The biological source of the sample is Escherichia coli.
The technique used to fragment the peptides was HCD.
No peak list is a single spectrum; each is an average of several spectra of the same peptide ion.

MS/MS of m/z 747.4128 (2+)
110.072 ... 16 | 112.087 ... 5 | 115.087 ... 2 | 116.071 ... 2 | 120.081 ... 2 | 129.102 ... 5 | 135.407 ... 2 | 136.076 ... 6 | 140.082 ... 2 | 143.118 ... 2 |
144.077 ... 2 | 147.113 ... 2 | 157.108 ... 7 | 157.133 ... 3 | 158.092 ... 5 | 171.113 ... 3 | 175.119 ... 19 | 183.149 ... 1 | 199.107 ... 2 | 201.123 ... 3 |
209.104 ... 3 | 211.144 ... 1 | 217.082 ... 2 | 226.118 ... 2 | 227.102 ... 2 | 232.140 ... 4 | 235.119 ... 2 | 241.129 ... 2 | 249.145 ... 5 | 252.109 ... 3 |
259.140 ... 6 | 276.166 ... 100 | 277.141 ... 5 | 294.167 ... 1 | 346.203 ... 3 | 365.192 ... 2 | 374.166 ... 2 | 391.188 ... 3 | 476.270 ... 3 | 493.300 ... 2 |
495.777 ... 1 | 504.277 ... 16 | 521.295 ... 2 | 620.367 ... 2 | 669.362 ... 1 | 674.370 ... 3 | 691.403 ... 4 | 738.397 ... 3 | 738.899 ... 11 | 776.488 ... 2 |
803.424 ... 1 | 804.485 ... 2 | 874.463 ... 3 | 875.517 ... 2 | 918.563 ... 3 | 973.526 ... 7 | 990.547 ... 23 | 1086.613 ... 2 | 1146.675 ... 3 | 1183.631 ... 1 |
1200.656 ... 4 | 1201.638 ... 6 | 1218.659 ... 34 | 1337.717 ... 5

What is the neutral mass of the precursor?
M = (m/z − 1.00728) × 2 = 1492.811 Da.

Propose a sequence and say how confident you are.
RHNIVAIADIDTR
Confidence: 0.99

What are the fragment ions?
m/z 276.166: y2
m/z 1218.659: b11
m/z 990.547: b9
m/z 175.119: y1
m/z 504.277: y4
m/z 110.072: imm(H)
m/z 738.899: p-NH3^2
m/z 973.526: y9
m/z 157.108: y1-H2O
m/z 1201.638: b11-NH3
m/z 259.140: y2-NH3
m/z 112.087: imm(R-NH3)
m/z 277.141: b2-NH3
m/z 1337.717: y12
m/z 158.092: y1-NH3
m/z 1200.656: y11
m/z 691.403: b6
m/z 874.463: y8
m/z 252.109: internal-HN
m/z 674.370: b6-NH3
m/z 171.113: internal-VA
m/z 346.203: b6^2
m/z 493.300: a4
m/z 374.166: y3-NH3
m/z 776.488: a7
m/z 1086.613: y10
m/z 804.485: b7
m/z 365.192: internal-HNI
m/z 620.367: b5
m/z 217.082: internal-DT
m/z 143.118: internal-VA-CO
m/z 875.517: b8
m/z 521.295: b4
m/z 803.424: y7
m/z 495.777: b9^2
m/z 669.362: y12^2
m/z 294.167: b2
m/z 1183.631: y11-NH3

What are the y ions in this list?
y1, y2, y4, y7, y8, y9, y10, y11 and y12.

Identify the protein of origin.
Carbamoyl phosphate synthase small chain (carA, P0A6F1), residues 104 to 116.

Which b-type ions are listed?
b2, b4, b5, b6, b7, b8, b9 and b11.

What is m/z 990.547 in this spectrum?
m/z 990.547 represents b9, namely the first 9 residues (RHNIVAIAD), charge 1+.